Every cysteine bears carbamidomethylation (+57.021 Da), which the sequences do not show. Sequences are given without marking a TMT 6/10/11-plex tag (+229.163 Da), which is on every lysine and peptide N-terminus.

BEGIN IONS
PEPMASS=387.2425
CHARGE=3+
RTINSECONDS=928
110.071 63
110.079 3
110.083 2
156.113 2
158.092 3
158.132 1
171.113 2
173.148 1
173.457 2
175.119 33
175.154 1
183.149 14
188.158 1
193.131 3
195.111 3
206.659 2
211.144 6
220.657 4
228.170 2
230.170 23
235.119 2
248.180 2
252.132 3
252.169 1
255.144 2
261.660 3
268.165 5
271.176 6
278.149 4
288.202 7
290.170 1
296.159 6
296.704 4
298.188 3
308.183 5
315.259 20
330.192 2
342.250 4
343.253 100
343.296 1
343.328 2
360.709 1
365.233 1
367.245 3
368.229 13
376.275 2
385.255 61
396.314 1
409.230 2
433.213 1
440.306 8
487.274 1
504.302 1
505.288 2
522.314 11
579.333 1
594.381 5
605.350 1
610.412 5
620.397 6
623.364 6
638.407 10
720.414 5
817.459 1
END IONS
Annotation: 175.119 [y1 +R], 288.202 [y2 +I], 385.255 [y3 +P], 193.131 [y3²⁺], 522.314 [y4 +H], 261.660 [y4²⁺], 623.364 [y5 +T], 720.414 [y6 +P], 360.709 [y6²⁺], 817.459 [y7 +P], 343.253 [b1 +L], 440.306 [b2 +P], 638.407 [b4 +PT], 158.092 [y1-NH3], 271.176 [y2-NH3], 367.245 [y3-H2O], 368.229 [y3-NH3], 504.302 [y4-H2O], 505.288 [y4-NH3], 605.350 [y5-H2O], 620.397 [b4-H2O], 315.259 [a1], 610.412 [a4], 183.149 [internal-PI-CO], 195.111 [internal-PP], 211.144 [internal-PI], 235.119 [internal-HP], 278.149 [internal-PPT-H2O], 296.159 [internal-PPT], 110.071 [Imm-H], 230.170 [tag ion]
First choice: LPPTHPIR 0.99
Elemental formula: C51[13C]4H91N14[15N]O12
Monoisotopic mass: 1158.7076 Da
Mass error: -1.7 ppm
Intensity explained: 86%
Backbone bonds with an ion: 7 of 7
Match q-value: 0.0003
Order not fixed by the main ion series: none

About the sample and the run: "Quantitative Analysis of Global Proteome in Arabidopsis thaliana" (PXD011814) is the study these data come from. The sample was taken from Arabidopsis thaliana. Proteolysis: trypsin. Instrument used: Q Exactive. Fragmentation used: HCD.